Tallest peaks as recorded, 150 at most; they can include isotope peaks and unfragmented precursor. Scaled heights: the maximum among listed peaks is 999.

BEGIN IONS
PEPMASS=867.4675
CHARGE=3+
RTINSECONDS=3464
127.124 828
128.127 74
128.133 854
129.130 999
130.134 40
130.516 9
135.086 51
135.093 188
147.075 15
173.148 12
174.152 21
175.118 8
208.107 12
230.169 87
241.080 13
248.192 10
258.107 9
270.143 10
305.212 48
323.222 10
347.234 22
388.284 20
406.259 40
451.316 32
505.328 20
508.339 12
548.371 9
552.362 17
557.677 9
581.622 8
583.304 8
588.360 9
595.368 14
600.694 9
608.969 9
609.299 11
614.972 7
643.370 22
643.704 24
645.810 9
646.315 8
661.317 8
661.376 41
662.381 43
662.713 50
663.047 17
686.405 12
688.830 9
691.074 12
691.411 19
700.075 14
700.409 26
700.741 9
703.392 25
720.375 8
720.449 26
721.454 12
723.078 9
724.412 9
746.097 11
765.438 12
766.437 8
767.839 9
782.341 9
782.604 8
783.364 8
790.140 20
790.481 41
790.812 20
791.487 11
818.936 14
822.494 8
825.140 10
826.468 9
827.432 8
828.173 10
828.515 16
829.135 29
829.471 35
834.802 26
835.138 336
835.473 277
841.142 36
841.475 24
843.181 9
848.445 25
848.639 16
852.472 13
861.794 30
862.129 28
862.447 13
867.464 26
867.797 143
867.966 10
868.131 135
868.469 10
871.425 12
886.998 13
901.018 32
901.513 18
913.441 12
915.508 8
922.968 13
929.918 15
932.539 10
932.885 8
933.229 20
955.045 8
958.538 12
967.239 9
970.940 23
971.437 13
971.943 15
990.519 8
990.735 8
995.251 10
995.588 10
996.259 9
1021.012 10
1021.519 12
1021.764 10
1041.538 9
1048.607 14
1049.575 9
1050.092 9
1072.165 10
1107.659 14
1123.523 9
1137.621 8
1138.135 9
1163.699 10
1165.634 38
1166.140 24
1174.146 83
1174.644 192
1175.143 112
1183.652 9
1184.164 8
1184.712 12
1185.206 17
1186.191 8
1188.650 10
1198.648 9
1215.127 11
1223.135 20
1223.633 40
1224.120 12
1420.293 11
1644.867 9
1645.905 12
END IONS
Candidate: (+304.21)-TLSPSSGYSSQSGTPTLPPK(+304.21) [fairly high, 90%]
Mods: a TMTpro tag on the N-terminus and a TMTpro tag on K20
Molecular formula: C102[13C]14H188N24[15N]4O38
Calculated mass: 2599.3990 Da
Share of listed intensity explained: 47%
Bonds covered: 6 of 19
Matched peaks: 451.32 -> y1; 548.37 -> y2; 323.22 -> y3^2+; 862.45 -> y14^2+; 1041.54 -> y18^2+; 406.26 -> b1; 588.36 -> b3-18; 861.79 -> precursor-17^3+; 867.46 -> precursor^3+; 305.21 -> intact tag; 127.12 -> reporter; 128.13 -> reporter; 128.13 -> reporter; 129.13 -> reporter; 130.13 -> reporter; 862.13 -> precursor-17^3+ iso1

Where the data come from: Organisms in this study: Homo sapiens and Bos taurus. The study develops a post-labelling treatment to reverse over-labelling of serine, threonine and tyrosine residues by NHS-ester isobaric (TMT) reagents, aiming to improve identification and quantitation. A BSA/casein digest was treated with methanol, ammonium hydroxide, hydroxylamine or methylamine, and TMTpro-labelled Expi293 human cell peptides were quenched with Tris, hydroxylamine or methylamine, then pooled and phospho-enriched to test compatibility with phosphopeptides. Sample conditions: strain: Expi293; material: cell line tryptic peptides; treatment: pooled quench conditions; extract: phosphopeptide enriched (Zr IMAC); pooled channels: Tris, hydroxylamine, methylamine quench. Proteins were cut into peptides with trypsin. Instrument and fragmentation method: Orbitrap Ascend, HCD.